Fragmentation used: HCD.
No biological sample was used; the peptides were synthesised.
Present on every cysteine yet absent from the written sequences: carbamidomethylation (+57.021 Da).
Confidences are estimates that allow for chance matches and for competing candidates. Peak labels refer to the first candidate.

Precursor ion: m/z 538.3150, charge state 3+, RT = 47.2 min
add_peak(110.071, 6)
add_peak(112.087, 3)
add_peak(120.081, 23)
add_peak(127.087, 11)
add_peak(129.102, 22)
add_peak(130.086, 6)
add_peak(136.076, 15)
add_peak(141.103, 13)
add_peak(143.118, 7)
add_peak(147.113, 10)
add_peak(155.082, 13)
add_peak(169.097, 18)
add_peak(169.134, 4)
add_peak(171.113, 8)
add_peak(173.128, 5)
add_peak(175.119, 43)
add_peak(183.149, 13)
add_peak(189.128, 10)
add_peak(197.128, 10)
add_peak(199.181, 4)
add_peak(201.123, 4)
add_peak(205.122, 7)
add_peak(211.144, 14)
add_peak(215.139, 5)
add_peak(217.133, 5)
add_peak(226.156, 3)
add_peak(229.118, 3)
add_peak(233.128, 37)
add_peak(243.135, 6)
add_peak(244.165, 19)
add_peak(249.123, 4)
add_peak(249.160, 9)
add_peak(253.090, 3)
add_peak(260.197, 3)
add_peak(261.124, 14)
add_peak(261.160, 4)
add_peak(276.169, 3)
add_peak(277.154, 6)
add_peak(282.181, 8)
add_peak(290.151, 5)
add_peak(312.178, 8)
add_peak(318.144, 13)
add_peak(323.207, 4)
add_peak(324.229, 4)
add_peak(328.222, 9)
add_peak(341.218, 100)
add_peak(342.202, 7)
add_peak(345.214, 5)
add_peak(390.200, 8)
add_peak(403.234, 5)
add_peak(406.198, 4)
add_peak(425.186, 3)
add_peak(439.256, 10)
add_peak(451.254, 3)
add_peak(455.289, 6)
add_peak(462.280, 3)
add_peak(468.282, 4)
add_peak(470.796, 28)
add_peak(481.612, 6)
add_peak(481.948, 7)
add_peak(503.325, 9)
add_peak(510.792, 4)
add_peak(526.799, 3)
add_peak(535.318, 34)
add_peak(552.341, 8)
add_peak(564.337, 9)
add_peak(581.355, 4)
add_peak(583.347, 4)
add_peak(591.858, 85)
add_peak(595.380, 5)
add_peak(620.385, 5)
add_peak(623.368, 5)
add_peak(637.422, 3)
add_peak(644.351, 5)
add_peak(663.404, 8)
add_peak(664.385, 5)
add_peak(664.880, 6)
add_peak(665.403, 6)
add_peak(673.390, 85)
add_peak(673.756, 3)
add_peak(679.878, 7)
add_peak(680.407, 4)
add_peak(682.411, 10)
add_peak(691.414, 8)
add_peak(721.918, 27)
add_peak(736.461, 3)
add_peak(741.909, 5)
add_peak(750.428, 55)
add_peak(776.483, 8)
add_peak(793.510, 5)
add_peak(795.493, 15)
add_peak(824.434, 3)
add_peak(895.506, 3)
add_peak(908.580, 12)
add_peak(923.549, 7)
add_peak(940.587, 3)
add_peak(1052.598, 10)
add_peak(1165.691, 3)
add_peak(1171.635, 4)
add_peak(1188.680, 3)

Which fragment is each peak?
y1 = 175.119; y2 = 312.178; y3 = 468.282; y6 = 793.510; y7 = 940.587; y7++ = 470.796; y8++ = 535.318; y9++ = 591.858; y10++ = 673.390; y11++ = 721.918; y11+++ = 481.612; y12++ = 750.428; b2 = 171.113; y3-NH3 = 451.254; y4-NH3 = 564.337; y5-NH3 = 663.404; y6-NH3 = 776.483; y7-NH3 = 923.549; y7-NH3++ = 462.280; y8-NH3 = 1052.598; y8-NH3++ = 526.799; y9-NH3 = 1165.691; y9-NH3++ = 583.347; y10-H2O++ = 664.385; y10-NH3++ = 664.880; y12-NH3++ = 741.909; a2 = 143.118; int. GP-CO = 127.087; int. GP = 155.082; int. LE-CO = 215.139; int. PY-CO = 233.128; int. LE = 243.135; int. YL-CO = 249.160; int. PY = 261.124; int. FL = 261.160; int. YL = 277.154; int. GPY = 318.144; int. LEF = 390.200; int. YLE = 406.198; Imm-H = 110.071; Imm-R-NH3 = 112.087; Imm-F = 120.081; Imm-Y = 136.076; y11+++ 13C = 481.948

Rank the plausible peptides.
LGPYLEFLVLRHR
Probability correct: 99%
Alternatives: none in contention